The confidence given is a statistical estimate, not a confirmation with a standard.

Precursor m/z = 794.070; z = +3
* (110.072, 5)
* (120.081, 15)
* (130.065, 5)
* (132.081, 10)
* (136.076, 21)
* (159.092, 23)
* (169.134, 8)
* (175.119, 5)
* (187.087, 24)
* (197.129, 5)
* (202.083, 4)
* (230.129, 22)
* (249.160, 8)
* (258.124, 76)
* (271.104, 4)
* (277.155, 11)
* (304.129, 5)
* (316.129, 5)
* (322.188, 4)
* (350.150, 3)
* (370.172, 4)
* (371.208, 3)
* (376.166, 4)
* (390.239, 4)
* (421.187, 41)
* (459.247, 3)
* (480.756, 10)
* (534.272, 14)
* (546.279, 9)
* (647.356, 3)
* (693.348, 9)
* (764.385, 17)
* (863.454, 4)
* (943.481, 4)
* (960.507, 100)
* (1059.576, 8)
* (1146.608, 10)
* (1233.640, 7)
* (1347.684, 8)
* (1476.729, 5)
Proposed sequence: AWYLIAWENSSVPVAFSHFR
Certainty: 99%
Modifications: none
Elemental formula: C115H158N28O28
Monoisotopic mass: 2379.1800 Da
Observed mass: 2379.188 Da
Stretches of unproven order: A1-W2, A6-W7
Annotated peaks:
| m/z | ion |
|---|---|
| 110.072 | Imm-H |
| 120.081 | Imm-F |
| 136.076 | Imm-Y |
| 159.092 | Imm-W |
| 169.134 | int. VP-CO |
| 175.119 | y1 |
| 197.129 | int. VP |
| 202.083 | int. NS |
| 230.129 | y3^2 |
| 249.160 | int. YL-CO |
| 258.124 | b2 |
| 277.155 | int. YL |
| 316.129 | int. WE |
| 322.188 | y2 |
| 350.150 | int. WY |
| 371.208 | int. IAW |
| 390.239 | int. YLI |
| 421.187 | b3 |
| 459.247 | y3 |
| 480.756 | y8^2 |
| 534.272 | b4 |
| 546.279 | y4 |
| 647.356 | b5 |
| 693.348 | y5 |
| 764.385 | y6 |
| 863.454 | y7 |
| 943.481 | y8-NH3 |
| 960.507 | y8 |
| 1059.576 | y9 |
| 1146.608 | y10 |
| 1233.640 | y11 |
| 1347.684 | y12 |
| 1476.729 | y13 |

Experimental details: Species sampled: Homo sapiens. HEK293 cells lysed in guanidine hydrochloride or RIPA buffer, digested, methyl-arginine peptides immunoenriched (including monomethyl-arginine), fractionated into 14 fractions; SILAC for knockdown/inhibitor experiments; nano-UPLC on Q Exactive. The peptides result from digestion with trypsin. The method of fragmentation was HCD.